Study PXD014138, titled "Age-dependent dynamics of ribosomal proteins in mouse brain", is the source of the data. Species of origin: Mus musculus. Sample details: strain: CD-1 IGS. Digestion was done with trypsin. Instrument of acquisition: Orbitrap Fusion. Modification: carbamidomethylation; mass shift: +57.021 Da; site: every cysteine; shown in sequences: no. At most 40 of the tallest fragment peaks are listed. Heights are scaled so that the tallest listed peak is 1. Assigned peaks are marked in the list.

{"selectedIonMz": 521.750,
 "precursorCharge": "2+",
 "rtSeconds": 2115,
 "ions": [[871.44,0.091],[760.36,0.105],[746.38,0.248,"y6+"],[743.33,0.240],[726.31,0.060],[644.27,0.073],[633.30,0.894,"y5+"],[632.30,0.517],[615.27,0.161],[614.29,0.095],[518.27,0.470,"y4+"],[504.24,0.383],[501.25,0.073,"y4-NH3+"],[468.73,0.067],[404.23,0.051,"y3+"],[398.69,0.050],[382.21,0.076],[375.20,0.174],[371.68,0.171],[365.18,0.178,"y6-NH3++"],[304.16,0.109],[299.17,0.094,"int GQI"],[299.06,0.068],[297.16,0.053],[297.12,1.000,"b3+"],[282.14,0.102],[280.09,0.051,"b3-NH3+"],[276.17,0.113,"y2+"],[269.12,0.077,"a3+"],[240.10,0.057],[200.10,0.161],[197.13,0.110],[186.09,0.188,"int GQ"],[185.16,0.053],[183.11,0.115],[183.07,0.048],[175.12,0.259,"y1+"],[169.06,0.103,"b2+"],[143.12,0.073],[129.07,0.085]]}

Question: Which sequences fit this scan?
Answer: [-17.0265]-QGQIDNQTR
Chance of being right: 99%
Not ruled out: none in contention

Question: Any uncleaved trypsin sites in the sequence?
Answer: It has none.

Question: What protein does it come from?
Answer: Spectrin alpha chain, non-erythrocytic 1 (Sptan1, P16546), residues 1046 to 1054.